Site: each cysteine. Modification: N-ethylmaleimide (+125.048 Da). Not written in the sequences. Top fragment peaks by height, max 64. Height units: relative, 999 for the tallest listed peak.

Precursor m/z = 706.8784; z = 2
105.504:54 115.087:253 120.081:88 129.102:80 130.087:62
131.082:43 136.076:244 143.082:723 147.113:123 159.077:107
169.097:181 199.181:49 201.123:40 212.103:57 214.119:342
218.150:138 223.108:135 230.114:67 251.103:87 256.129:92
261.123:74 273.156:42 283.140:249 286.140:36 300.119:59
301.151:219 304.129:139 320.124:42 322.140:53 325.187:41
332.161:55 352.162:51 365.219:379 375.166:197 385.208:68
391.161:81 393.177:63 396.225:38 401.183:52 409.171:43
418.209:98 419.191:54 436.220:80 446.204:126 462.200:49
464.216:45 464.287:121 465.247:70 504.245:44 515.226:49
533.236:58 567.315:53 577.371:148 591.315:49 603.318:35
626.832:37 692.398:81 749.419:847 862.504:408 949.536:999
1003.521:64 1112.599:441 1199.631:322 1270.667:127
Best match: AAASYSIGDLVFAK (confidence 0.99)
Modifications: none
Error: +5.3 ppm
Share of listed intensity explained: 83%
Cleavages seen: 12 of 13
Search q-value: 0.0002
Source protein: JIL-1 anchoring and stabilizing protein, isoform A (Jasper, Q9VAA9)
Protein positions: 6-19
Neutral mass: 1411.742 Da
Peak annotations: 949.536 (y9) | 749.419 (y7) | 143.082 (b2) | 1112.599 (y10) | 862.504 (y8) | 365.219 (y3) | 214.119 (b3) | 1199.631 (y11) | 115.087 (a2) | 283.140 (b4-H2O) | 136.076 (imm(Y)) | 301.151 (b4) | 577.371 (y5) | 304.129 (internal ASY-H2O) | 218.150 (y2) | 223.108 (internal SY-CO) | 1270.667 (y12) | 446.204 (b5-H2O) | 147.113 (y1) | 464.287 (y4) | 159.077 (internal AS) | 120.081 (imm(F)) | 251.103 (internal SY) | 692.398 (y6) | 129.102 (y1-H2O) | 436.220 (a5) | 385.208 (internal GDLV) | 230.114 (internal AAS) | 393.177 (internal AASY) | 130.087 (y1-NH3) | 533.236 (b6-H2O) | 212.103 (internal AAS-H2O) | 322.140 (internal ASY) | 591.315 (y11-H2O++) | 464.216 (b5) | 409.171 (internal ASYS) | 131.082 (internal AS-CO) | 273.156 (a4) | 201.123 (y2-NH3) | 626.832 (y12-H2O++) | 286.140 (internal IGD)

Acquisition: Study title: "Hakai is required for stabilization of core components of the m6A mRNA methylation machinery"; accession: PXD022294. The sample originates from Drosophila melanogaster. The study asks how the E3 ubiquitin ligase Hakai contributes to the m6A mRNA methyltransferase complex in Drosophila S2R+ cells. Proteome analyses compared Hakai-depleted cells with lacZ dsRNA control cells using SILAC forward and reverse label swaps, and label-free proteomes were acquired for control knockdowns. Recorded for this sample: strain: S2R+; material: cells; silac mix: Hakai knockdown (heavy) vs lacZ control knockdown (light), forward. Enzyme used for proteolysis: trypsin. Instrument used: Q Exactive Plus. Fragmentation used: HCD.